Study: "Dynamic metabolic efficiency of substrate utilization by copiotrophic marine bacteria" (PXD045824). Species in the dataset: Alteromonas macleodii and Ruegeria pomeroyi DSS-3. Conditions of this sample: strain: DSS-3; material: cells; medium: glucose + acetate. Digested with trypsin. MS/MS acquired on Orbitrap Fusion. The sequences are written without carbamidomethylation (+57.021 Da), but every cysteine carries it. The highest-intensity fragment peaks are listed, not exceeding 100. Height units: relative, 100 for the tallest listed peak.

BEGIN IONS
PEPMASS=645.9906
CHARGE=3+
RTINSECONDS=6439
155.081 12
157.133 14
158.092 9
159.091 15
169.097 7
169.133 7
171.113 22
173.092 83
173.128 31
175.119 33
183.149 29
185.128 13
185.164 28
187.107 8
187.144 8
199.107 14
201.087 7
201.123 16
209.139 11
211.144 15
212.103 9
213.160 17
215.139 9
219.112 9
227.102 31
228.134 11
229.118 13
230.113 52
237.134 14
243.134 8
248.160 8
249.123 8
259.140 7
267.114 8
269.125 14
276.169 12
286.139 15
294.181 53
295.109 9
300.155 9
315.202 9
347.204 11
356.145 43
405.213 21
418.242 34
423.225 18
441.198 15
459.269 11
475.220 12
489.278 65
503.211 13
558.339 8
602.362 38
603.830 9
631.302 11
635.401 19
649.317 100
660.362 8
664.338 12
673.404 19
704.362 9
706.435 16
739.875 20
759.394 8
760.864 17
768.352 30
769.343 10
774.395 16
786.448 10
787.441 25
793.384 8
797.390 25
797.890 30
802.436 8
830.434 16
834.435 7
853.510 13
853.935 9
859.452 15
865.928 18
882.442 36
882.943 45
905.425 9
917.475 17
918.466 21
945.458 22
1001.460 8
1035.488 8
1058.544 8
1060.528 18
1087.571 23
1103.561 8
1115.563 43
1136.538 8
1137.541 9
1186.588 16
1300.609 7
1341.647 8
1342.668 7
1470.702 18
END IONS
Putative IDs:
* TAGLDAFNRMPIPEEFK: 99%
Modifications: none; Molecular formula: C87H134N22O26S; Calculated mass: 1934.9560 Da; Explained intensity: 35%; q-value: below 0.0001; Protein: Soluble pyridine nucleotide transhydrogenase (sthA, Q5LLU3); Protein positions: 453-469; Protein's organism: Ruegeria pomeroyi; Measured neutral mass: 1934.950 Da; Residues whose order the peaks leave open: T1-A2, F7-M10, P11-I12, P13-E14, F16-K17
Ions assigned: b2-H2O (155.081); b2 (173.092); b3-H2O (212.103); b3 (230.113); y2-H2O (276.169); internal GLD (286.139); y2 (294.181); internal LDA (300.155); internal PEE (356.145); y3-H2O (405.213); y3 (423.225); internal PEEF (503.211); y5-H2O (631.302); y5 (649.317); y11++ (704.362); y12++ (739.875); y13++ (797.390); y13++ isotope (797.890); y14++ (853.935); y7 (859.452); y15++ (882.442); y15++ isotope (882.943)